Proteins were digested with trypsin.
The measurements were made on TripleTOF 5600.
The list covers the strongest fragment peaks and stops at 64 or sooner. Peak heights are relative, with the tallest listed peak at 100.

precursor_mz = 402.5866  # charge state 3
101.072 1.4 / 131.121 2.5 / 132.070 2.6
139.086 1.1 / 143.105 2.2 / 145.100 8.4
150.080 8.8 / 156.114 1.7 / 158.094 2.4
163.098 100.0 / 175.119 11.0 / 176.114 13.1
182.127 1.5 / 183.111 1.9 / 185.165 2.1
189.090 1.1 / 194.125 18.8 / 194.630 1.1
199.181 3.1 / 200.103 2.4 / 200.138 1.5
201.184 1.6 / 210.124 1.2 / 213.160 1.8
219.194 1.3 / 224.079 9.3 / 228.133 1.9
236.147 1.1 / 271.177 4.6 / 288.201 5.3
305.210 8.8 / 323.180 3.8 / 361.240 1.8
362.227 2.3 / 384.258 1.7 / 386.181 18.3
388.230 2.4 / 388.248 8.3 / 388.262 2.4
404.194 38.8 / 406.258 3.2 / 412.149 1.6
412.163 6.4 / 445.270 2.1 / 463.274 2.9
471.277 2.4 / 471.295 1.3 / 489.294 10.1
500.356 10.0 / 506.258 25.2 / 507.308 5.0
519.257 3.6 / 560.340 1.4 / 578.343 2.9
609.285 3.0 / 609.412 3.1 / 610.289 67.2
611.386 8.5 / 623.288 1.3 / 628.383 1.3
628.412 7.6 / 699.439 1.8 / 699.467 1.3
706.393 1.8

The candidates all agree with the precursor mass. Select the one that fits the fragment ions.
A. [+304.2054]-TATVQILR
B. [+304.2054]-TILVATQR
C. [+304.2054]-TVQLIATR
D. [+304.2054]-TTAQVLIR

Choice D ([+304.2054]-TTAQVLIR).

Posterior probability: 99%
Fragment matches: 175.119 (y1) | 489.294 (b2-H2O) | 500.356 (y4) | 305.210 (whole tag) | 611.386 (y5-NH3) | 628.412 (y5) | 288.201 (y2) | 507.308 (b2) | 271.177 (y2-NH3) | 406.258 (b1) | 578.343 (b3) | 158.094 (y1-NH3) | 699.439 (y6) | 706.393 (b4) | 384.258 (y3-NH3) | 560.340 (b3-H2O)